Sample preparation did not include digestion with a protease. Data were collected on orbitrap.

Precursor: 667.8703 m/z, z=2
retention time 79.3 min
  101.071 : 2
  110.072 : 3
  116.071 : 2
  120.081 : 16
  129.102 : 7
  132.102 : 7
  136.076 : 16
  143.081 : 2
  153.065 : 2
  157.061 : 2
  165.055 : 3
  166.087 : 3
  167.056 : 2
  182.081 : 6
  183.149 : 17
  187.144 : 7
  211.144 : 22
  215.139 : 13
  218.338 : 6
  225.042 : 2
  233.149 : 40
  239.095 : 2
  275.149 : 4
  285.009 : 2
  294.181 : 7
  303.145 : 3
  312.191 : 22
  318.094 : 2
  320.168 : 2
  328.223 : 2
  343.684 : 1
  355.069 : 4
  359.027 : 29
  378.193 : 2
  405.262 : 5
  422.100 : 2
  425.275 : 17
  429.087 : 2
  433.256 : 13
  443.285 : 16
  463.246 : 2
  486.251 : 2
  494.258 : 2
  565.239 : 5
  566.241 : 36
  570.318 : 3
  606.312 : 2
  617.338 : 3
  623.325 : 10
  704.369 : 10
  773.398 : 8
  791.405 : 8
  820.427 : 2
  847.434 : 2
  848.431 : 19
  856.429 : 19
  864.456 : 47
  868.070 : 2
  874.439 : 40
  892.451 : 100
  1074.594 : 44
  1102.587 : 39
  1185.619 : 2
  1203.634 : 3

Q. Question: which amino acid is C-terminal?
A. Leucine or isoleucine, L/I.

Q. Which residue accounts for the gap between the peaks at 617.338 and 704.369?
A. That is a gap of 87.031, so it matches serine (S) (residue mass 87.032).

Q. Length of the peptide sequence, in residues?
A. It contains 12 residues.

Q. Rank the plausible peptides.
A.
1) RYLPSSSTPLTL [99%]

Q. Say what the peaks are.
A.
132.102 → y1
233.149 → y2
443.285 → y4
320.168 → b2
433.256 → b3
617.338 → b5
704.369 → b6
791.405 → b7
892.451 → b8
1102.587 → b10
1203.634 → b11
215.139 → y2-H2O
328.223 → y3-H2O
425.275 → y4-H2O
303.145 → b2-NH3
343.684 → b6-H2O++
773.398 → b7-H2O
874.439 → b8-H2O
486.251 → b9-H2O++
1185.619 → b11-H2O
405.262 → a3
864.456 → a8
1074.594 → a10
183.149 → int LP-CO
211.144 → int LP
294.181 → int TPL-H2O
312.191 → int TPL
136.076 → imm Y

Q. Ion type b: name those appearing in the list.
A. b2, b3, b5, b6, b7, b8, b10 and b11.